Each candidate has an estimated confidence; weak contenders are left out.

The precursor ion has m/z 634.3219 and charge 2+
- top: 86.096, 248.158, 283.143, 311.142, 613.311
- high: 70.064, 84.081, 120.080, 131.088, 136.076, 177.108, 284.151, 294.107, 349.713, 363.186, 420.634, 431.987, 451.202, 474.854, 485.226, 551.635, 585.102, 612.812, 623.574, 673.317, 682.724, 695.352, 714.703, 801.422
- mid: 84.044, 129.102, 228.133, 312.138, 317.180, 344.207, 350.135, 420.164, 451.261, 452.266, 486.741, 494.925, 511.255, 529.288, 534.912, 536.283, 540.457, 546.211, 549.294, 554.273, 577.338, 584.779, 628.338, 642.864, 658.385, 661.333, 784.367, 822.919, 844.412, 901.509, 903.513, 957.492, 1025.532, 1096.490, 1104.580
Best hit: YFLK(carb)FYDTK, probability 0.90
Calculated mass: 1266.6285 Da; Error: +0.6 ppm; Bonds covered: 6 of 8; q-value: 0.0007; Protein match: Macrophage migration inhibitory factor-like protein (L484_009492, W9RBD8); Stretches of unproven order: F5-Y6, T8-K9
Ions assigned: 84.081 immonium K-NH3 | 86.096 immonium L/I | 120.080 immonium F | 129.102 y1-H2O | 136.076 immonium Y | 248.158 y2 | 283.143 a2 | 311.142 b2 | 363.186 y3 | 673.317 y5 | 844.412 y6 | 957.492 y7 | 1104.580 y8

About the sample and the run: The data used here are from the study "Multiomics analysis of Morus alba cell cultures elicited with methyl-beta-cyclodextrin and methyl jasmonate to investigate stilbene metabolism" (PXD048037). Biological source: Morus alba. Sample conditions: material: suspension culture cells; extract: total protein, phenol extraction, tryptic digest. Protease for the digest: trypsin. The instrument was 6550 iFunnel Q-TOF LC/MS, and the fragmentation method was CID.